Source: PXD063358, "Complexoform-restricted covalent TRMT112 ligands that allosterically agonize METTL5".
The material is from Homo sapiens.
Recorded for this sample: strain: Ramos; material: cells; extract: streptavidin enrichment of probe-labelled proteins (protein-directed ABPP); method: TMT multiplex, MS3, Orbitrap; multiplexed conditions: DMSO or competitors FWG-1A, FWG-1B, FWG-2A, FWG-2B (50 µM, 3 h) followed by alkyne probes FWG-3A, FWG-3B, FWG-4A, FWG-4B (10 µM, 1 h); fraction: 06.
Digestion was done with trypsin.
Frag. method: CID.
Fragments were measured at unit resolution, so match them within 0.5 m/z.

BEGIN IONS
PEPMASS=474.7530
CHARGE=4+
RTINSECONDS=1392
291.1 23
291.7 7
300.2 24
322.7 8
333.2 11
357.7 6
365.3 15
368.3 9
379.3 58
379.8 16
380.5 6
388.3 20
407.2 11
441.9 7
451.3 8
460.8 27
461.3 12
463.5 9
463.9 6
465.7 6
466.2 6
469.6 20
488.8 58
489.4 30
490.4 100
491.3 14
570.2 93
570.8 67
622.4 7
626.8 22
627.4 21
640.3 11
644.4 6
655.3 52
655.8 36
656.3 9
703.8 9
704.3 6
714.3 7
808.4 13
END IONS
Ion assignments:
y5^2 300.2
b4^2 322.7
y3 333.2
y6^2 357.7
b5^2 379.3
y7^2 407.2
b6^2 460.8
y8^2 or y13^3 488.8
b2 490.4
b2 13C 491.3
y9^2 570.2
y10^2 626.8
b9-H2O^2 640.3
b4 644.4
y11^2 655.3
y12^2 703.8
y6 714.3
Peptide: K(+304.21)GPGLYYVDEHGTR
Match confidence: 98%
Chemical formula: C79[13C]7H131N21[15N]2O25
Monoisotopic mass: 1894.9862 Da
Precursor mass error: -1.7 ppm
Matched intensity: 59%
Backbone bonds with an ion: 9 of 13
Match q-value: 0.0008
Source protein: Proteasome subunit beta type-8 (PSMB8, P28062)
Protein positions: 179-192
Organism: Homo sapiens
Precursor neutral mass: 1894.983 Da
Order taken from the database: K1-G2, E10-H11, G12-R14